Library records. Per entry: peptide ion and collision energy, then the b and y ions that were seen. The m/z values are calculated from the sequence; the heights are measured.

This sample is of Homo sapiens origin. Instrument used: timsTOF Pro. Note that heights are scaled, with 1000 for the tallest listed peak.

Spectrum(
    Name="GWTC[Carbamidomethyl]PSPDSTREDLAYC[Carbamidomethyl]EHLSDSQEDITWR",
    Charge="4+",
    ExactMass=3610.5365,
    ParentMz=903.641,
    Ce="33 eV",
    ms2={
    244.108: (336, "b(2)"),
    345.156: (493, "b(3)"),
    462.246: (600, "y(3)"),
    505.186: (1000, "b(4)"),
    602.239: (307, "b(5)"),
    675.320: (757, "y(11)²⁺"),
    689.271: (393, "b(6)"),
    690.357: (636, "y(5)"),
    743.850: (507, "y(12)²⁺"),
    819.400: (250, "y(6)"),
    1034.490: (257, "y(8)"),
    1119.492: (878, "y(18)²⁺")
}
)

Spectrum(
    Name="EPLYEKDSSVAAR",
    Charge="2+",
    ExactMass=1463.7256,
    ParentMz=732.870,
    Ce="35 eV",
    ms2={
    227.103: (1000, "b(2)"),
    503.250: (307, "b(4)"),
    503.294: (333, "y(5)"),
    590.326: (412, "y(6)"),
    632.293: (431, "b(5)"),
    705.353: (621, "y(7)"),
    833.448: (451, "y(8)"),
    962.490: (379, "y(9)"),
    1125.553: (144, "y(10)")
}
)

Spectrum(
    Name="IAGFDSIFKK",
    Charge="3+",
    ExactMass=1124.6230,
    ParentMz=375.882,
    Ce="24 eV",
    ms2={
    422.276: (921, "y(3)"),
    506.777: (921, "y(9)²⁺"),
    535.360: (1000, "y(4)"),
    622.392: (697, "y(5)"),
    737.419: (202, "y(6)")
}
)

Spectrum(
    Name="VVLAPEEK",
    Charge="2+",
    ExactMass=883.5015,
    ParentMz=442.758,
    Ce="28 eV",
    ms2={
    276.155: (410, "y(2)"),
    405.198: (263, "y(3)"),
    502.251: (1000, "y(4)"),
    573.288: (712, "y(5)"),
    686.372: (683, "y(6)"),
    785.440: (239, "y(7)")
}
)

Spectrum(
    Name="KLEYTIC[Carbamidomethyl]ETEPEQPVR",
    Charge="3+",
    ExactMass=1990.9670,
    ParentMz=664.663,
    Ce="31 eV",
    ms2={
    371.229: (1000, "b(3)"),
    371.240: (492, "y(3)"),
    454.731: (853, "b(7)²⁺"),
    499.299: (615, "y(4)"),
    622.782: (729, "y(10)²⁺"),
    628.341: (459, "y(5)"),
    725.394: (885, "y(6)"),
    748.424: (287, "b(6)"),
    1084.527: (180, "y(9)")
}
)

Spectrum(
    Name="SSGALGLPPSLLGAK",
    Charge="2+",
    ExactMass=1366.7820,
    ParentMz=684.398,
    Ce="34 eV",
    ms2={
    586.320: (352, "b(7)"),
    685.424: (195, "y(7)"),
    782.477: (1000, "y(8)"),
    895.561: (289, "y(9)"),
    952.583: (430, "y(10)"),
    1065.667: (516, "y(11)")
}
)

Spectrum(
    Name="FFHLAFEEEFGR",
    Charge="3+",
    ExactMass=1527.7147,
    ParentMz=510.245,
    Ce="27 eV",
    ms2={
    232.140: (157, "y(2)"),
    308.666: (836, "b(5)²⁺"),
    379.209: (634, "y(3)"),
    432.203: (712, "b(3)"),
    508.251: (693, "y(4)"),
    545.287: (477, "b(4)"),
    616.324: (503, "b(5)"),
    637.294: (1000, "y(5)"),
    649.298: (366, "b(10)²⁺"),
    763.393: (536, "b(6)"),
    766.337: (392, "y(6)"),
    892.435: (889, "b(7)"),
    913.405: (137, "y(7)"),
    1021.478: (366, "b(8)")
}
)

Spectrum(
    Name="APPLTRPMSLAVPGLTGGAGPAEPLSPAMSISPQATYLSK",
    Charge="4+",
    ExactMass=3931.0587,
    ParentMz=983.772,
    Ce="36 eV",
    ms2={
    234.145: (1000, "y(2)"),
    454.248: (651, "y(8)²⁺"),
    497.764: (416, "y(9)²⁺"),
    532.800: (530, "b(10)²⁺"),
    568.318: (383, "b(11)²⁺"),
    611.340: (416, "y(5)"),
    617.852: (866, "b(12)²⁺"),
    636.383: (591, "b(6)"),
    666.379: (443, "b(13)²⁺"),
    747.387: (429, "y(14)²⁺"),
    751.432: (523, "b(15)²⁺"),
    801.955: (450, "b(16)²⁺"),
    894.495: (530, "b(19)²⁺"),
    895.971: (322, "y(17)²⁺"),
    907.488: (128, "y(8)"),
    923.006: (550, "b(20)²⁺"),
    994.520: (335, "y(9)"),
    1007.051: (517, "b(22)²⁺"),
    1071.572: (470, "b(23)²⁺"),
    1073.048: (772, "y(21)²⁺"),
    1107.604: (765, "y(10)"),
    1135.629: (275, "b(11)"),
    1194.636: (403, "y(11)"),
    1234.698: (161, "b(12)")
}
)

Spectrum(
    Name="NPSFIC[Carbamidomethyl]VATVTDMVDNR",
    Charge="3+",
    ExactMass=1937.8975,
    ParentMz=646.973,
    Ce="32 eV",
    ms2={
    289.162: (811, "y(2)"),
    299.135: (419, "b(3)"),
    404.189: (488, "y(3)"),
    446.203: (270, "b(4)"),
    503.257: (484, "y(4)"),
    525.748: (403, "y(9)²⁺"),
    559.287: (266, "b(5)"),
    561.266: (89, "y(10)²⁺"),
    634.298: (698, "y(5)"),
    719.318: (496, "b(6)"),
    749.325: (1000, "y(6)"),
    818.387: (262, "b(7)"),
    850.372: (484, "y(7)"),
    889.424: (415, "b(8)"),
    949.441: (347, "y(8)"),
    990.471: (274, "b(9)"),
    1050.488: (234, "y(9)"),
    1121.526: (306, "y(10)")
}
)